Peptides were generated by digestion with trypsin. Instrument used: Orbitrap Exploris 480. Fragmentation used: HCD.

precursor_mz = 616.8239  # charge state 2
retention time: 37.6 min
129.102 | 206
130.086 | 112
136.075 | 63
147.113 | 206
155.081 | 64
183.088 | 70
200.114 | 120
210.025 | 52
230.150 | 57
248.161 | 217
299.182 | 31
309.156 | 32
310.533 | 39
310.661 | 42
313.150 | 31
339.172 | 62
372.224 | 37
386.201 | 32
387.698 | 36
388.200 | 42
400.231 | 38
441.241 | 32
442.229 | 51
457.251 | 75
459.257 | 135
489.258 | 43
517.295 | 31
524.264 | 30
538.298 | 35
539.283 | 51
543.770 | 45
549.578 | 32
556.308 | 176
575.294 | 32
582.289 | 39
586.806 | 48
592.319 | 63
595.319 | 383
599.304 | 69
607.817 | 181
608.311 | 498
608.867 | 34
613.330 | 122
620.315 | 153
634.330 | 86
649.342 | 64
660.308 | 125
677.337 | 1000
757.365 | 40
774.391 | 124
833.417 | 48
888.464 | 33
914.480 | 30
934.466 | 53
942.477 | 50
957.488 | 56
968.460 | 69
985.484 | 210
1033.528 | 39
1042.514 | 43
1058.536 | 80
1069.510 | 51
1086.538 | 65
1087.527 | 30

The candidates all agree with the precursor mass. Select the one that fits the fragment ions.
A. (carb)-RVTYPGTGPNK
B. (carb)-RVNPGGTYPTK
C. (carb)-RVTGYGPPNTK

C = (carb)-RVTGYGPPNTK. Count of matched b and y ions: 9 for A, 9 for B and 21 for C.

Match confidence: very likely, 85%
Fragment annotation: 147.113 -> y1+, 248.161 -> y2+, 459.257 -> y4+, 556.308 -> y5+, 613.330 -> y6+, 833.417 -> y8+, 934.466 -> y9+, 1033.528 -> y10+, 200.114 -> b1+, 299.182 -> b2+, 400.231 -> b3+, 457.251 -> b4+, 620.315 -> b5+, 310.661 -> b5++, 677.337 -> b6+, 339.172 -> b6++, 774.391 -> b7+, 387.698 -> b7++, 985.484 -> b9+, 1086.538 -> b10+, 543.770 -> b10++, 129.102 -> y1-H2O+, 130.086 -> y1-NH3+, 230.150 -> y2-H2O+, 441.241 -> y4-H2O+, 442.229 -> y4-NH3+, 538.298 -> y5-H2O+, 539.283 -> y5-NH3+, 595.319 -> y6-H2O+, 660.308 -> b6-NH3+, 757.365 -> b7-NH3+, 968.460 -> b9-NH3+, 1069.510 -> b10-NH3+, 592.319 -> a5+, 649.342 -> a6+, 957.488 -> a9+, 1058.536 -> a10+, 607.817 -> precursor-H2O++, 608.311 -> precursor-NH3++, 155.081 -> internal GP, 309.156 -> internal PPN, 313.150 -> internal PNT, 136.075 -> Imm-Y